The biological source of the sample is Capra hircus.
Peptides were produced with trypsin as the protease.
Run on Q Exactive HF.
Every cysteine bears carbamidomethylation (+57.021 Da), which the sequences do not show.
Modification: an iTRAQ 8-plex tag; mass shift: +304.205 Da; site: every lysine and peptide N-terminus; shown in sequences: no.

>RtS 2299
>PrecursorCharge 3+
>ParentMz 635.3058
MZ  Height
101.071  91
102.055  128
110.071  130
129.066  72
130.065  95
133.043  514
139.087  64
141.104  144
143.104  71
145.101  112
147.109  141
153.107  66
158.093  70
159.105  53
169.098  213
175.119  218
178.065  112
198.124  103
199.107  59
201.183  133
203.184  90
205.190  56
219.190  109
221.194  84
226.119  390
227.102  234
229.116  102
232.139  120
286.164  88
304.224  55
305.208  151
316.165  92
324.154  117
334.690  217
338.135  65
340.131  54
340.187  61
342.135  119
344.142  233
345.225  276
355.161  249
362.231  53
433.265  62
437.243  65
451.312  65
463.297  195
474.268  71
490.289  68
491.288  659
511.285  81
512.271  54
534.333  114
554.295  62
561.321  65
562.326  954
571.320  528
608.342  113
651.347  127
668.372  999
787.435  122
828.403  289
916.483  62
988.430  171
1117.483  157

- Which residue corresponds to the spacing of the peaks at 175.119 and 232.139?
  The peaks are 57.020 apart, matching glycine (G) with residue mass 57.021.

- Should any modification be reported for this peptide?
  No, none.

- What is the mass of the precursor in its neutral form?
  1902.896 Da, i.e. (m/z − 1.00728) × 3.

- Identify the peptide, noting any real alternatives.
  WAPQECCPPELGR (prob. 0.99)

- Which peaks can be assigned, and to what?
  175.119 (y1); 232.139 (y2); 345.225 (y3); 474.268 (y4); 571.320 (y5); 286.164 (y5(2+)); 668.372 (y6); 334.690 (y6(2+)); 828.403 (y7); 988.430 (y8); 1117.483 (y9); 491.288 (b1); 562.326 (b2); 787.435 (b4); 916.483 (b5); 158.093 (y1-NH3); 554.295 (y5-NH3); 651.347 (y6-NH3); 463.297 (a1); 534.333 (a2); 141.104 (int. AP-CO); 169.098 (int. AP); 198.124 (int. PQ-CO); 199.107 (int. PE-CO); 226.119 (int. PQ); 227.102 (int. PE); 324.154 (int. PPE); 340.187 (int. PEL); 355.161 (int. PQE); 437.243 (int. PPEL); 101.071 (imm. Q); 102.055 (imm. E); 133.043 (imm. C(cam))